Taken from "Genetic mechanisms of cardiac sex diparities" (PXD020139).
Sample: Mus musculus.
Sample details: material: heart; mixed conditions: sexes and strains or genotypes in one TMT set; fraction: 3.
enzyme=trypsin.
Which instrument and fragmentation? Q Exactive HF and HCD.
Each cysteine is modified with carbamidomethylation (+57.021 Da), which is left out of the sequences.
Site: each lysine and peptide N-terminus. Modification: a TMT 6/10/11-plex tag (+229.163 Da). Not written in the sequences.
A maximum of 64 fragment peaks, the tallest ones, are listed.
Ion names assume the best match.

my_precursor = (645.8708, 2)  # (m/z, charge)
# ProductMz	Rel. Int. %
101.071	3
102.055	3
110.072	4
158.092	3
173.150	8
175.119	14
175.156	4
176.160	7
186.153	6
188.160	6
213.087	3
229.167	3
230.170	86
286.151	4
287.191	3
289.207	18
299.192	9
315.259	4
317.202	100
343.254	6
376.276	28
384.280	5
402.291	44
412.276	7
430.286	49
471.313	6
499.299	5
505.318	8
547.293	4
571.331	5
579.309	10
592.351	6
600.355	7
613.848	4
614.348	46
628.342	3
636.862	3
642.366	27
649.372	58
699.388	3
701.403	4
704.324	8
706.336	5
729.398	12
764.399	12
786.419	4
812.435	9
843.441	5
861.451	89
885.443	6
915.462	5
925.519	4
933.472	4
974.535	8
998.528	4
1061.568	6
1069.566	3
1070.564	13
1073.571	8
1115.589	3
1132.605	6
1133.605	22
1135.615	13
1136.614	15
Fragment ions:
y1 +K 376.276
y2 +E 505.318
y3 +S 592.351
y4 +G 649.372
y5 +D 764.399
y6 +P 861.451
y7 +I 974.535
b1 +S 317.202
b2 +I 430.286
b4 +PD 642.366
b5 +G 699.388
b6 +S 786.419
b7 +E 915.462
y6-H2O 843.441
b2-H2O 412.276
a1 289.207
a2 402.291
prec-H2O++ 636.862
internal PD 213.087
imm E 102.055
tag ion 230.170
Proposed peptide: SIPDGSEK
Conf.: almost certain
Error: +2.9 ppm
Matched intensity: 64%
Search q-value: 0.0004
Protein match: Hexokinase-1 (Hk1, P17710)
Residues: 126-133
Species: Mus musculus
Order taken from the database: none